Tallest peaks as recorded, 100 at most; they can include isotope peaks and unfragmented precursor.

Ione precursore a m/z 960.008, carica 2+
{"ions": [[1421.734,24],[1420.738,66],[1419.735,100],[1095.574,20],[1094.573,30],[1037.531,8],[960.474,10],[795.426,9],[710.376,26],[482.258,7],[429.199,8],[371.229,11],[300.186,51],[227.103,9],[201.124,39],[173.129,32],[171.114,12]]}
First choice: SIVAEPEVGEIYEGTVVK
ID confidence: 0.90
Formula: C86H139N19O30
Theoretical neutral mass: 1917.9935 Da
Intensity explained: 83%
Organism: Brucella abortus
Cleavage: one end was not made by the enzyme
Marked peaks: 171.114 is int. VA | 173.129 is a2 | 201.124 is b2 | 227.103 is int. EP | 371.229 is b4 | 482.258 is b5-H2O | 710.376 is y13^2+ | 795.426 is y7 | 1094.573 is y10 | 1095.574 is y10 isotope | 1419.735 is y13 | 1420.738 is y13 isotope | 1421.734 is y13 2nd isotope

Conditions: Organism(s): Brucella abortus. Recorded for this sample: strain: 104-M; material: cells. Enzymatic digestion was performed using trypsin. The instrument in this experiment was Q Exactive.